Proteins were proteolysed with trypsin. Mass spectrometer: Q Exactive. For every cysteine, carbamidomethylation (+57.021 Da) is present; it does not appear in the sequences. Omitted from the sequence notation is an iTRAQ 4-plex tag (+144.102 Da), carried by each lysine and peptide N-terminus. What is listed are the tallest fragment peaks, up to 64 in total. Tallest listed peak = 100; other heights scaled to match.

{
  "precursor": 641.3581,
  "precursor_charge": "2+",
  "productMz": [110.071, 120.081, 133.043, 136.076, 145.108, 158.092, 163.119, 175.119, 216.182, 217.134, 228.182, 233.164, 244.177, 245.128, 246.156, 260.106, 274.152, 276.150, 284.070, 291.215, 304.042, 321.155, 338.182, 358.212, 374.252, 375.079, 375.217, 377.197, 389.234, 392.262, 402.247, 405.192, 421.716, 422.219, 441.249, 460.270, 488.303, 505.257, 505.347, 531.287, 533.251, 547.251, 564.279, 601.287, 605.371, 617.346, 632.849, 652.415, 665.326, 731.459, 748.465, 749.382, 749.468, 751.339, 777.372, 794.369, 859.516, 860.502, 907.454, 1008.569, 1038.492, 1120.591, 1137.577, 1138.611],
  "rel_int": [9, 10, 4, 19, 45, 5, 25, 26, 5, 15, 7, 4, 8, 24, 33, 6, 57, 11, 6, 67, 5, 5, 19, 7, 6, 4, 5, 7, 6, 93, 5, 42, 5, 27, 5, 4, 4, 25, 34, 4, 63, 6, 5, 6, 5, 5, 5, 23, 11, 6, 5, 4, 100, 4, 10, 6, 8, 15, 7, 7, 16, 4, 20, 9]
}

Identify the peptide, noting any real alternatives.
1. EMQPFITK: 0.99

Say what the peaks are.
120.08 imm F; 145.11 cleaved tag; 217.13 PF-CO internal; 245.13 PF internal; 246.16 a1; 260.11 MQ internal; 274.15 b1; 291.22 y1; 358.21 PFI internal; 374.25 y2-H2O; 377.20 a2; 392.26 y2; 405.19 b2; 505.26 a3; 505.35 y3; 533.25 b3; 632.85 precursor-NH3++; 652.42 y4; 731.46 y5-H2O; 749.38 a5; 749.47 y5; 777.37 b5; 859.52 y6-H2O; 860.50 y6-NH3; 1008.57 y7

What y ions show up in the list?
y1, y2, y3, y4, y5 and y7.

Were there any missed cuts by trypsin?
No missed sites.